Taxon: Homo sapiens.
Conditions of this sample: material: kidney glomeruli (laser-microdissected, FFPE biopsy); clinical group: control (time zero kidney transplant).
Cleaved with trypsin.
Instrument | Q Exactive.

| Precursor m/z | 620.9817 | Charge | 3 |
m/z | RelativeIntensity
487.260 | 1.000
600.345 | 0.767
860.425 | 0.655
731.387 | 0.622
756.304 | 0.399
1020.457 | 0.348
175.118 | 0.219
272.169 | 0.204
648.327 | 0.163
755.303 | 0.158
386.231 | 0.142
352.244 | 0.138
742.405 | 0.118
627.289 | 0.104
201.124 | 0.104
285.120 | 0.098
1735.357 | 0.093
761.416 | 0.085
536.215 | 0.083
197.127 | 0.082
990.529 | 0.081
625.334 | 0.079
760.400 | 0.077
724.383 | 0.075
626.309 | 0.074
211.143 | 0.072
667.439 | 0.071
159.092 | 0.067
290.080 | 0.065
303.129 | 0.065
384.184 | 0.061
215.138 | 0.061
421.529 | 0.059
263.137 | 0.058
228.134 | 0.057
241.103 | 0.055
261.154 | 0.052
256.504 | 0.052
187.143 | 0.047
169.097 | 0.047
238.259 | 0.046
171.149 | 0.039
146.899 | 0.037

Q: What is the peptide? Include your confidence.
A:
1. SNTVQIVVC[+57.0215]EMLSQPR | confident

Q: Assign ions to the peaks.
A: y1 at 175.118; internal TV at 201.124; internal VQ at 228.134; y2 at 272.169; b3-H2O at 285.120; internal C[+57.0215]E at 290.080; b3 at 303.129; b4-H2O at 384.184; y4 at 487.260; y5 at 600.345; b6-H2O at 625.334; b6-NH3 at 626.309; y6 at 731.387; b7 at 742.405; y7 at 860.425; y8 at 1020.457

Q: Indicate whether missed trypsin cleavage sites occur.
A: Missed cleavages: none.